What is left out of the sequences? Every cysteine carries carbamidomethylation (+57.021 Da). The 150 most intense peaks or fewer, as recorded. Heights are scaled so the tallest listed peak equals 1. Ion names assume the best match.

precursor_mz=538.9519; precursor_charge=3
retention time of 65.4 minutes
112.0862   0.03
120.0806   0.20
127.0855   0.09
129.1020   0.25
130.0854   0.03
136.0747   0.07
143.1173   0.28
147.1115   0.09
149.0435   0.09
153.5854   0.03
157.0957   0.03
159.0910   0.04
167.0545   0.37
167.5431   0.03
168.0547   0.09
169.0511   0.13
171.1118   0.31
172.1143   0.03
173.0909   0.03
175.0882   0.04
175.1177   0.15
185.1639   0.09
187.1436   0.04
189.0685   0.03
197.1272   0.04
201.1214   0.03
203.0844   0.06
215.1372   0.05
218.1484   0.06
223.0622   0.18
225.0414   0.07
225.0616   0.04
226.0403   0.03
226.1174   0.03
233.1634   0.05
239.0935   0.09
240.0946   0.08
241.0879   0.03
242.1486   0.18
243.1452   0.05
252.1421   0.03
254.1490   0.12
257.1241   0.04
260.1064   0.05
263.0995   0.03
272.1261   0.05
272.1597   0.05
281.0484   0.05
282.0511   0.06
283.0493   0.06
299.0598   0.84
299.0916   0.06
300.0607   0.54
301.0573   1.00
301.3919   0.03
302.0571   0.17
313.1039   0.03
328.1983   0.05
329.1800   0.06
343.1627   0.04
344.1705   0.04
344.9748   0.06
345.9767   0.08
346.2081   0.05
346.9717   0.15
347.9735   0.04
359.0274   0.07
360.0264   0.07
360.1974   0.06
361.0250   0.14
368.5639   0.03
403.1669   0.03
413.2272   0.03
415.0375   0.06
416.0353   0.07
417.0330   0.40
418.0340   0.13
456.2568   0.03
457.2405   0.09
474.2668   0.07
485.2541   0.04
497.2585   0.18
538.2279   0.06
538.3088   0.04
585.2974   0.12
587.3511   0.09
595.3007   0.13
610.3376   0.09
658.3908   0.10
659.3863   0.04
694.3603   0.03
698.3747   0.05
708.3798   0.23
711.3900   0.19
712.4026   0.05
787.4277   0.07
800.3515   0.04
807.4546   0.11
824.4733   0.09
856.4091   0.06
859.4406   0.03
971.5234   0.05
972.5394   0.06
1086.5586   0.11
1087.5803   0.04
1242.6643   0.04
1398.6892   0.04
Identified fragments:
mz,ion
112.0862,Imm-R-NH3
120.0806,Imm-F
143.1173,a2
171.1118,b2
172.1143,b2 13C
175.1177,y1
242.1486,b3
260.1064,int(AMG)
360.1974,y3
497.2585,y4
610.3376,y5
694.3603,y6-NH3
711.3900,y6
807.4546,y7-NH3
824.4733,y7
971.5234,y8
1086.5586,y9
1242.6643,y11
Proposed sequence: VAAMGVDFLTIHANR (very high, 99%)
Chemical formula: C71H115N21O20S
Explained intensity: 20%
Bond coverage: 11 of 14
Source protein: Orotidine 5'-phosphate decarboxylase (pyrF, A0A0K2GJ42)
Organism: Nitrospira moscoviensis
Neutral mass: 1613.834 Da
Probably co-isolated: NKLNDLEEALQQAK, charge 3, m/z 538.62; its peaks: y1 147.1115, y2 218.1484, b2 243.1452, y3 346.2081, y4 474.2668, b5 585.2974, y5 587.3511, b6 698.3747, y7 787.4277

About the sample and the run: Organism(s): Nitrospira moscoviensis. Sample conditions: run type: fraction series; strain: M-1; genome: NZ_CP011801.1; material: cells; medium: NOB mineral salts medium with nitrite; setting: membrane bioreactor, steady state; extract: soluble protein fraction, high pH reversed-phase fractionated; fraction: high pH fraction 8. The protease here was trypsin. For these measurements the instrument was Q Exactive.